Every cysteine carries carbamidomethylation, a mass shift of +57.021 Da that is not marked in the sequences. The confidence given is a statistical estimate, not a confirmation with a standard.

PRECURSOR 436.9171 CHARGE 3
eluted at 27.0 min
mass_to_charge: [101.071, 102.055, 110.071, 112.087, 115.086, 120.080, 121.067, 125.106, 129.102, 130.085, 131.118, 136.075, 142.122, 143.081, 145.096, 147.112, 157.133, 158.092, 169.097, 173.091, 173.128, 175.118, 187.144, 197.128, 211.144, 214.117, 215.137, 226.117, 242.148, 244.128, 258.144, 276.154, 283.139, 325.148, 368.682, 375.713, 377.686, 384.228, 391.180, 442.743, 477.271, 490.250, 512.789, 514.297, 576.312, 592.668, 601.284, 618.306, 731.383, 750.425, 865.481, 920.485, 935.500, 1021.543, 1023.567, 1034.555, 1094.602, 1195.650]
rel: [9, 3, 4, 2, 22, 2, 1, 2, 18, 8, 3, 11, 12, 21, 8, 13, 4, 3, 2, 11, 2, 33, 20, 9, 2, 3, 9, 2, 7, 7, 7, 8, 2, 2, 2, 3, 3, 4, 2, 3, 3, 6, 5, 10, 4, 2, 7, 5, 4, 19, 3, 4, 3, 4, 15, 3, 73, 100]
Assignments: 175.118: y1 +R, 514.297: y4 +PIE, 384.228: y6++ +PR, 1023.567: y9 +AAN, 1094.602: y10 +A, 1195.650: y11 +T, 215.137: b2 +IT, 158.092: y1-NH3, 750.425: y6-NH3, 375.713: y6-NH3++, 935.500: y8-NH3, 197.128: b2-H2O, 187.144: a2, 115.086: int. AA-CO, 143.081: int. AA, 145.096: int. TA-CO, 173.091: int. TA, 211.144: int. PI, 214.117: int. AAA, 226.117: int. TAA-H2O, 244.128: int. TAA, 283.139: int. ANP, 102.055: E immonium, 112.087: R-NH3 immonium
Possible peptides:
1) ITAAANPRPIER (secure, 99%)
Formula: C56H97N19O17
Monoisotopic mass: 1307.7310 Da
Precursor mass error: -1.2 ppm
Explained intensity: 69%
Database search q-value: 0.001
Source protein: CRISPR system Cms endoribonuclease Csm3 (HMPREF9195_00771, A0AA87NRD5)
Residues: 142-153
Order taken from the database: A4-N6, P7-R8, P9-E11

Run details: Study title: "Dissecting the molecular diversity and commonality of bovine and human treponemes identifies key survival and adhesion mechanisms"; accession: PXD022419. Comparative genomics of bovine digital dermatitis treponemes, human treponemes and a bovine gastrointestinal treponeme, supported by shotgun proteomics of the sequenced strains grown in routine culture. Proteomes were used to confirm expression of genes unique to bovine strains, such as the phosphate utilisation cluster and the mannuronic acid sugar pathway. The sample: material: cell pellet. The peptides result from digestion with trypsin. Mass spectrometer used: Q Exactive.